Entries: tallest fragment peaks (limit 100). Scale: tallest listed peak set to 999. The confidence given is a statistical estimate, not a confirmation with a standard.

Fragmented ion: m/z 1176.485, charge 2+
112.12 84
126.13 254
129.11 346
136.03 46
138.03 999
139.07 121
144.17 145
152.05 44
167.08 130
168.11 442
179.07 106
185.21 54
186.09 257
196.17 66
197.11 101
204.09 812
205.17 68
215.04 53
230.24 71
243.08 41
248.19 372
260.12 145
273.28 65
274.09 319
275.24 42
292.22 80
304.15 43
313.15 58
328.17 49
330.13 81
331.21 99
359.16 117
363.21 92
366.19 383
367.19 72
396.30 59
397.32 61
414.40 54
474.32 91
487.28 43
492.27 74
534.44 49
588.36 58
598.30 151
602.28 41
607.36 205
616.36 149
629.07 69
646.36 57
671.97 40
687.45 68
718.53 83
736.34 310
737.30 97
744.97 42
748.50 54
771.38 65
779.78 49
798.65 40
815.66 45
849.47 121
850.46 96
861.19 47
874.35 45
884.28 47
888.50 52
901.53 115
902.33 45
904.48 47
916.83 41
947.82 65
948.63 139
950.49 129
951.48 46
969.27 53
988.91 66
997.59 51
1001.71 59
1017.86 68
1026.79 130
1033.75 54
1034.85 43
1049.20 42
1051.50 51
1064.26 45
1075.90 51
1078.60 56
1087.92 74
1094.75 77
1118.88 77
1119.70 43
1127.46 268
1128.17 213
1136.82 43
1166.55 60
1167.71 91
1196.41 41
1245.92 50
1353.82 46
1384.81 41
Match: SDGVKES(+79.97)SESTNTTIEDEDTK
Confidence: 0.45
Next best: SDGVKESS(+79.97)ESTNTTIEDEDTK - 0.25; SDGVKESSES(+79.97)TNTTIEDEDTK - 0.20; SDGVKESSEST(+79.97)NTTIEDEDTK - 0.05
Protein: Calcium/calmodulin-dependent protein kinase type II subunit alpha (CAMK2A, Q9UQM7)
Peak labels for the leading candidate:
ion	m/z
y2	248.19
y3	363.21
y4	492.27
y5	607.36
y6	736.34
y7	849.47
y8	950.49
y9	1051.50
b3	260.12
b4	359.16
b5	487.28
b6	616.36
y1-H2O	129.11
y2-H2O	230.24
y4-H2O	474.32
y17-H3PO4++	948.63
y19-H3PO4++	1026.79
b2-H2O	185.21
b2-NH3	186.09
b6-H2O	598.30
b9-H3PO4	901.53
b12-H3PO4++	602.28
a4	331.21
a6	588.36
precursor-H3PO4++	1127.46
precursor-H2O++	1167.71
y6 M+1	737.30
y8 M+1	951.48

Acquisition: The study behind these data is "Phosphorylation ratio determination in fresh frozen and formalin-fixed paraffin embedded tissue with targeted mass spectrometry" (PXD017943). Sample source (organism): Homo sapiens. What were the spectra measured on? Orbitrap Fusion Lumos. Fragment m/z values are accurate only to about 0.5.